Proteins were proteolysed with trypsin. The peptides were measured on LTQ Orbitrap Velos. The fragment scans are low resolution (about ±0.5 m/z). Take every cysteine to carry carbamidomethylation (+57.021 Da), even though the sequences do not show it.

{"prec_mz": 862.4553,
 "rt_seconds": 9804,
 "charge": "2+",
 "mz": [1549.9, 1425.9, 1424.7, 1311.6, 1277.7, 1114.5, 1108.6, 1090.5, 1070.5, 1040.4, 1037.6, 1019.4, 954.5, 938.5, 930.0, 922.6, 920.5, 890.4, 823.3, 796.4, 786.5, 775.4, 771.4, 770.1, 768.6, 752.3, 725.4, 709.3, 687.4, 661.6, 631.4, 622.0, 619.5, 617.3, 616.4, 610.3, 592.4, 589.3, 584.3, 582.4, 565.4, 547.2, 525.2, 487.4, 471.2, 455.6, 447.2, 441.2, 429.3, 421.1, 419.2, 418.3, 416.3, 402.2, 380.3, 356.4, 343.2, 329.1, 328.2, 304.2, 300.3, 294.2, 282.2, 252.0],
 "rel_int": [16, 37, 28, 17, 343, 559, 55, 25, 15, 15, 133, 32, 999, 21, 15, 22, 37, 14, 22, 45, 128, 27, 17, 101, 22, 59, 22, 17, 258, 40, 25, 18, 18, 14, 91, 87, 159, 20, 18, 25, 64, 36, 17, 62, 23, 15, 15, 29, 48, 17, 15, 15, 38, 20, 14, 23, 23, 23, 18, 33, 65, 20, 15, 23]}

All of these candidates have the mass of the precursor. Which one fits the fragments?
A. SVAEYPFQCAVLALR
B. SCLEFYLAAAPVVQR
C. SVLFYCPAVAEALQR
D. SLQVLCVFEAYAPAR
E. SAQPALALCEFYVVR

Chosen: C (SVLFYCPAVAEALQR). The counts of b and y ions that match are 3 for A, 2 for B, 18 for C, 4 for D and 3 for E.

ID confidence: 0.99
Matched peaks: 954.5 -> y9; 1114.5 -> y10; 1277.7 -> y11; 687.4 -> y6; 592.4 -> b5-H2O; 1037.6 -> b9; 786.5 -> y7; 616.4 -> y5; 610.3 -> b5; 300.3 -> b3; 487.4 -> y4; 752.3 -> b6-H2O; 1108.6 -> b10; 416.3 -> y3; 920.5 -> b8-H2O; 1424.7 -> y12; 582.4 -> a5; 1090.5 -> b10-H2O; 768.6 -> y7-H2O; 938.5 -> b8; 282.2 -> b3-H2O; 617.3 -> y5 M+1